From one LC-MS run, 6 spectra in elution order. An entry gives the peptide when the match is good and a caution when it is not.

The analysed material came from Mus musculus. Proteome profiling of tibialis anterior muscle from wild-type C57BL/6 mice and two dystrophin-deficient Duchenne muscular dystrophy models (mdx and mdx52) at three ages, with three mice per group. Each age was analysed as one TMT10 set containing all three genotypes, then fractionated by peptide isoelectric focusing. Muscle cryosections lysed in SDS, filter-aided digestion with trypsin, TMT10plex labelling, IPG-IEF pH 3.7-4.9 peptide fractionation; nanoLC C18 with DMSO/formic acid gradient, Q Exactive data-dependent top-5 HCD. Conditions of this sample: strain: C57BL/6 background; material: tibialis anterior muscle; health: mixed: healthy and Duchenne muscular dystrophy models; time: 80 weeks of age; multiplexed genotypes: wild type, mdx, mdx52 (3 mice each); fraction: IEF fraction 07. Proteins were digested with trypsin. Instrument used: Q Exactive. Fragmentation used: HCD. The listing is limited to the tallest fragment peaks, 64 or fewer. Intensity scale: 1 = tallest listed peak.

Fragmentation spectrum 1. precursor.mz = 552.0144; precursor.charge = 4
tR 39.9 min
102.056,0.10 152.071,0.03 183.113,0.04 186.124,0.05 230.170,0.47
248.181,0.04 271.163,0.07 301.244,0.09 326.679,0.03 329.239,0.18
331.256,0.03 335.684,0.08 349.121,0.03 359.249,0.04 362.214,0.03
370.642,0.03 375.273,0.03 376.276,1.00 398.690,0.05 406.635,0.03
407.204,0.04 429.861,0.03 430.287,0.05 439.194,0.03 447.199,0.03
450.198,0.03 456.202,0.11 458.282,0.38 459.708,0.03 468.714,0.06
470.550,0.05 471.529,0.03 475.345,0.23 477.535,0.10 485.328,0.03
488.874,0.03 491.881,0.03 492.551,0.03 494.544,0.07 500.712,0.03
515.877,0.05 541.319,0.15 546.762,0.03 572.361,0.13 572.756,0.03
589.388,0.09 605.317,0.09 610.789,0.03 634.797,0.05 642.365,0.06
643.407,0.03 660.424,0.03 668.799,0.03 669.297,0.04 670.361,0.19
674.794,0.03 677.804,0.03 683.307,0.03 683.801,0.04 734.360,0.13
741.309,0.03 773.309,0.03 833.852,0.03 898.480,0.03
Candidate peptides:
- (tmt)-VEM(ox)EVEVSEDDANVK(tmt) with a calcium ion in place of two protons (+37.947 Da); the site is not settled (confidence 90%)
Observed mass: 2204.028 Da
Fragment matches:
102.056 → immonium E
230.170 → tag ion
301.244 → a1+
329.239 → b1+
359.249 → y1-NH3+
376.276 → y1+
398.690 → y5-NH3++
407.204 → y5++
430.287 → a2+
456.202 → y6-NH3++
458.282 → b2+
475.345 → y2+
541.319 → b3-CH4SO+
572.361 → y3-NH3+
572.756 → y8++
589.388 → y3+
605.317 → b3+
660.424 → y4+
670.361 → b4-CH4SO+
677.804 → y10-H2O++
734.360 → b4+

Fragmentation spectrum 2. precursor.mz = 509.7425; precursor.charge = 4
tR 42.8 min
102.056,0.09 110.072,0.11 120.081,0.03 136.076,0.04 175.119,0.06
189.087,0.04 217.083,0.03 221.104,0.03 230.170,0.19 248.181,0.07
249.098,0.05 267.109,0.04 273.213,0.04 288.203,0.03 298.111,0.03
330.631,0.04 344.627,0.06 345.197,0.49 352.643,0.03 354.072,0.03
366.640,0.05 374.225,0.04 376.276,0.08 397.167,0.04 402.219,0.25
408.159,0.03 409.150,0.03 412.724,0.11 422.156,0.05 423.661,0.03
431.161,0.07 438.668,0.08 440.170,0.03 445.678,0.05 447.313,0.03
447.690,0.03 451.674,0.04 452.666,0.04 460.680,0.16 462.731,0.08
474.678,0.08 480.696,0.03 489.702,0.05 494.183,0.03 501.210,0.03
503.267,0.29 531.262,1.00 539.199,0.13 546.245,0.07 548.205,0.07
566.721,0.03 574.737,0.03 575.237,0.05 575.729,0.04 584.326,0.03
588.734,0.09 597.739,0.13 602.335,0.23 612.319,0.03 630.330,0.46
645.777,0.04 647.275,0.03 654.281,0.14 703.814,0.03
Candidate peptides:
- (tmt)-DGEVVSEATQQQHEVL plus a potassium ion in place of a proton (+37.956 Da), site not determined (confidence 30%)
- other (confidence 70%)
Observed mass: 2034.941 Da
Fragment matches:
102.056 → immonium E
110.072 → immonium H
189.087 → internal SE-CO
217.083 → internal SE
230.170 → tag ion
345.197 → b1+
374.225 → a2+
402.219 → b2+
503.267 → a3+
531.262 → b3+
546.245 → y9++
602.335 → a4+
612.319 → b4-H2O+
630.330 → b4+
645.777 → y11-NH3++
654.281 → y11++
703.814 → y12++

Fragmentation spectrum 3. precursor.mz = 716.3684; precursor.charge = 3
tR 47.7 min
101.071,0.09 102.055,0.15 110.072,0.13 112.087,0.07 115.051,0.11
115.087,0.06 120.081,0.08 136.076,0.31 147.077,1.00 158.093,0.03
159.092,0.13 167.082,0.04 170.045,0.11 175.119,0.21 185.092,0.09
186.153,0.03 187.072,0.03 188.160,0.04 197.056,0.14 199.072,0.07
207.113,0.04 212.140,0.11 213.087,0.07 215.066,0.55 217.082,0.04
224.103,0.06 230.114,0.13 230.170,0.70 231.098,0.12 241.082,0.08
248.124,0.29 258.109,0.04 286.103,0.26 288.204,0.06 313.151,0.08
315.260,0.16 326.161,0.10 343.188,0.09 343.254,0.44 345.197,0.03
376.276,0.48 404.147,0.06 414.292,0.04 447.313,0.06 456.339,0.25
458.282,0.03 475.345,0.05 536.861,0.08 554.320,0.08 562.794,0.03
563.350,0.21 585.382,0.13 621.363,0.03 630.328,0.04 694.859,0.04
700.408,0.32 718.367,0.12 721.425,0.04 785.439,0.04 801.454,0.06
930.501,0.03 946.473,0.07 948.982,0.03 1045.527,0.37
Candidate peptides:
- (tmt)-LIEDTEDWRPRTGTTQ (confidence 98%)
Monoisotopic mass: 2146.0858 Da
Observed mass: 2146.083 Da
Residues the ladder does not order: W8-T14
Fragment matches:
101.071 → immonium Q
102.055 → immonium E
112.087 → immonium R-NH3
147.077 → y1+
159.092 → immonium W
230.114 → y2-H2O+
230.170 → tag ion
231.098 → y2-NH3+
248.124 → y2+
315.260 → a1+
343.254 → b1+
456.339 → b2+
585.382 → b3+
700.408 → b4+
801.454 → b5+
930.501 → b6+
1045.527 → b7+

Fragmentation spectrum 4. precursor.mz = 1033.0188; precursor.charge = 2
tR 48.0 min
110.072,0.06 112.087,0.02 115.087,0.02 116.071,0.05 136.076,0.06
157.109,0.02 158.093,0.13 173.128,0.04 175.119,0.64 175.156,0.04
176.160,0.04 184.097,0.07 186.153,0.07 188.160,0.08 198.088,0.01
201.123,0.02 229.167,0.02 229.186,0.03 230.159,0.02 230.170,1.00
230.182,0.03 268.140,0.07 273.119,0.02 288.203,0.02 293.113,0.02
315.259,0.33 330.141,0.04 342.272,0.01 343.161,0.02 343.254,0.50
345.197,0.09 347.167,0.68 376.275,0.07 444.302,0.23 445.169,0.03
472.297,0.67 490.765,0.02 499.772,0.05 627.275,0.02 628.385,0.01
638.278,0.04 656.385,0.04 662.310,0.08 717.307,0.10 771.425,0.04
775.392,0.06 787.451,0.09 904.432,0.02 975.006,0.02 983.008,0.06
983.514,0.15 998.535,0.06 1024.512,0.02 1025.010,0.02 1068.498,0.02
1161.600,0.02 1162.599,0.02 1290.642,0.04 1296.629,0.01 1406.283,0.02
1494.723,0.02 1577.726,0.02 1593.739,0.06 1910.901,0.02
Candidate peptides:
- (tmt)-LEPSNK(succ)YEISIDGDR (confidence 90%)
Monoisotopic mass: 2064.0214 Da
Observed mass: 2064.023 Da
Residues the ladder does not order: P3-S4, N5-K6, S10-D12, G13-D14
Fragment matches:
112.087 → immonium R-NH3
136.076 → immonium Y
157.109 → y1-H2O+
158.093 → y1-NH3+
173.128 → internal IS-CO
175.119 → y1+
201.123 → internal IS
230.170 → tag ion
273.119 → y2-NH3+
293.113 → internal YE
315.259 → a1+
330.141 → y3-NH3+
343.161 → internal NK(succ)
343.254 → b1+
347.167 → y3+
444.302 → a2+
445.169 → y4-NH3+
472.297 → b2+
628.385 → a4+
656.385 → b4+
662.310 → y6+
775.392 → y7+
904.432 → y8+
998.535 → b6+
1024.512 → precursor-NH3++
1025.010 → precursor-NH3++ iso1
1161.600 → b7+
1162.599 → b7+ iso1
1290.642 → b8+
1593.739 → y13+

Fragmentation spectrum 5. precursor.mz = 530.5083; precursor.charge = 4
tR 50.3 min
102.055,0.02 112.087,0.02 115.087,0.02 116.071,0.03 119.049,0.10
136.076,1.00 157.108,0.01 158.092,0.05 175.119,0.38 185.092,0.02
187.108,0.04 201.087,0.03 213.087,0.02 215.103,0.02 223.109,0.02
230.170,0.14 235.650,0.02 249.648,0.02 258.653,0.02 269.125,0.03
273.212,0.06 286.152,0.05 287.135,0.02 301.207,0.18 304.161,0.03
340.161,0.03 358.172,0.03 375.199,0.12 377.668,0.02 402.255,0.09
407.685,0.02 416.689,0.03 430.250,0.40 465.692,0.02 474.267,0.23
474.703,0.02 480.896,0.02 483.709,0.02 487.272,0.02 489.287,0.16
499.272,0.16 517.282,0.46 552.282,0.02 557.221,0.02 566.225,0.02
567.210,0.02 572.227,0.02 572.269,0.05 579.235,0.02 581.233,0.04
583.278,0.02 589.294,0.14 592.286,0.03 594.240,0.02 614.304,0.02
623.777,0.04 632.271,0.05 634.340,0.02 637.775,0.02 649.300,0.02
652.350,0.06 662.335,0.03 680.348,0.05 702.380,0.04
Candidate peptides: not identified
Observed mass: 2118.004 Da

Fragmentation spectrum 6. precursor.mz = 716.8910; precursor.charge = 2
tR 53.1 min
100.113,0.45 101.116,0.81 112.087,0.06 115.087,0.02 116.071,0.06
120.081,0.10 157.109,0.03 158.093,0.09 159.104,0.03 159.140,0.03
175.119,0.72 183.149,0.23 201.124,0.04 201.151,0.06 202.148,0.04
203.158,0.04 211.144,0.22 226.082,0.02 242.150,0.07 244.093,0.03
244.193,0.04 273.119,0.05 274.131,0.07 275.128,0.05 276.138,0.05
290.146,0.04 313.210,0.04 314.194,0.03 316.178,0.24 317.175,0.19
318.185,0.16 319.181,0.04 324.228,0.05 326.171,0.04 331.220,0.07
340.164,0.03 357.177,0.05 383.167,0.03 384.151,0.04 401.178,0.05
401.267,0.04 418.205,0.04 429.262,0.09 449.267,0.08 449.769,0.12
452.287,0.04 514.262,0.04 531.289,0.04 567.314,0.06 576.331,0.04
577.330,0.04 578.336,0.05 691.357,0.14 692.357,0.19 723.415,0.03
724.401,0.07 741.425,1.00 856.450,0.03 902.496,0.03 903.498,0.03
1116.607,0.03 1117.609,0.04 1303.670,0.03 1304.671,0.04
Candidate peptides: none found
Observed mass: 1431.767 Da